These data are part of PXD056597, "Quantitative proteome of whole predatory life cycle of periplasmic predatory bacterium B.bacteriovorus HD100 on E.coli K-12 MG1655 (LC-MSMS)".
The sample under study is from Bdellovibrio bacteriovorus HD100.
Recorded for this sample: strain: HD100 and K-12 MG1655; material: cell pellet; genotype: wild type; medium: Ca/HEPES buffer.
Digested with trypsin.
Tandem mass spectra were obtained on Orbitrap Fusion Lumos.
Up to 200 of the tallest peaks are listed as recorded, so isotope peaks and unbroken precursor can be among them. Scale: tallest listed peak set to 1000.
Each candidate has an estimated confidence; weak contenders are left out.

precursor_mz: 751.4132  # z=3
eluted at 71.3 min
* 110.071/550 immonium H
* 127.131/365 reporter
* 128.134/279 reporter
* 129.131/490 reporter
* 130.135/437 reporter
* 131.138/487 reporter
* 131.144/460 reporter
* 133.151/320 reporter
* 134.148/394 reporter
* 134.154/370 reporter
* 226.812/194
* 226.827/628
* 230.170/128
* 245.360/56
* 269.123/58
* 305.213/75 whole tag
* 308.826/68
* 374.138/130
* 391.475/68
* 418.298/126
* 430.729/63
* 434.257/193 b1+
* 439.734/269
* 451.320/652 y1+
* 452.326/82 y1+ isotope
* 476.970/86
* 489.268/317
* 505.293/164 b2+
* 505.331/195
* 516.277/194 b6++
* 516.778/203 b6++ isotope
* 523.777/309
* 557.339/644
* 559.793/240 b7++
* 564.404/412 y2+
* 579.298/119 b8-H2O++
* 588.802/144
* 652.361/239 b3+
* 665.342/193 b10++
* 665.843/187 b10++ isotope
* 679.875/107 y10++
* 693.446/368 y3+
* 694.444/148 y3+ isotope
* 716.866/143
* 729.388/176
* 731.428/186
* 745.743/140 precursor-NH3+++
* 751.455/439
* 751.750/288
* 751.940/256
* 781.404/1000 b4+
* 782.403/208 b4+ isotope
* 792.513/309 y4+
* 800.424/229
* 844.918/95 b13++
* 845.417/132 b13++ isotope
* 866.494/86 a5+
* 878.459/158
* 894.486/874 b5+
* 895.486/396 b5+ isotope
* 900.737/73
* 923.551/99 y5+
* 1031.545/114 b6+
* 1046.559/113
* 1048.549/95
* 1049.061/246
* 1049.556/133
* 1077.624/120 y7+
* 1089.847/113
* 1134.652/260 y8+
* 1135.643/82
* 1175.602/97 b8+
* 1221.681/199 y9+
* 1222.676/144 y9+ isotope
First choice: (tmtpro)-EAFELHSGPGMVEIK(tmtpro)
Certainty: 0.99
Other possibilities: none found
Molecular formula: C89[13C]14H164N20[15N]4O29S | Calculated mass: 2251.2168 Da | Mass error: +0.4 ppm | Explained intensity: 66% | Source protein: FHA domain-containing protein (Bd0031, Q6MRP4) | Neutral mass: 2251.218 Da